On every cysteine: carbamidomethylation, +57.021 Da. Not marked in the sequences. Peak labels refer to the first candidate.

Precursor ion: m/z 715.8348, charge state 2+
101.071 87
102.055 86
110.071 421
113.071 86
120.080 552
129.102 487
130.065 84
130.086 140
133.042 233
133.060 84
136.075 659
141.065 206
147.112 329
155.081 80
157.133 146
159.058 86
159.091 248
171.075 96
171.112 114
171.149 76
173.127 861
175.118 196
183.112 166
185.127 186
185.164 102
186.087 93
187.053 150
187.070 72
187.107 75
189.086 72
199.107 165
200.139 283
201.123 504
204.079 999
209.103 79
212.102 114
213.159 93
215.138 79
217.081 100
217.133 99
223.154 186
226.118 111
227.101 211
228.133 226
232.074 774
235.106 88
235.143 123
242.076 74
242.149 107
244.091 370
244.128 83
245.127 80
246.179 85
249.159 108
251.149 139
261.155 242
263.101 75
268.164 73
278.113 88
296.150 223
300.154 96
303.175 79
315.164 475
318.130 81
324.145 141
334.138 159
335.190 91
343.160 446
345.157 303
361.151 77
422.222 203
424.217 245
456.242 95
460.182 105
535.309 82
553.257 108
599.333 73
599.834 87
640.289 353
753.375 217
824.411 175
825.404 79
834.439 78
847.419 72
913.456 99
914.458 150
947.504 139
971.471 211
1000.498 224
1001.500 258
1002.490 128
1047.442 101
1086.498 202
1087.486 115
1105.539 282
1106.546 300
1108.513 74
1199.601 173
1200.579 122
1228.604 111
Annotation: y(1)+ at 147.112, y(2)+ at 261.155, y(3)+ at 424.217, y(4)+ at 553.257, y(5)+ at 640.289, y(6)+ at 753.375, y(7)+ at 824.411, y(8)+ at 971.471, y(9)+ at 1086.498, y(10)+ at 1199.601, b(2)+ at 232.074, b(3)+ at 345.157, b(4)+ at 460.182, y(1)-H2O+ at 129.102, y(1)-NH3+ at 130.086, y(2)-NH3+ at 244.128, a(1)+ at 133.042, a(2)+ at 204.079, int. ALD at 300.154, int. DFA at 334.138, Imm-E at 102.055, Imm-F at 120.080, Imm-Y at 136.075
Leading candidate: CALDFAISEYNK
Posterior probability: 99%
Mods: only the fixed ones; Molecular formula: C63H95N15O21S; Mass error: +0.2 ppm; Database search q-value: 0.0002; Measured neutral mass: 1429.655 Da; Order not shown by the fragments: C1-A2

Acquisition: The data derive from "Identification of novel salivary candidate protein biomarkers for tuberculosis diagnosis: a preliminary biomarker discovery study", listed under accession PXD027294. The origin of the sample is Homo sapiens. Sample conditions: material: saliva. The proteins underwent trypsin digestion. Mass spectrometer Q Exactive, fragmentation HCD.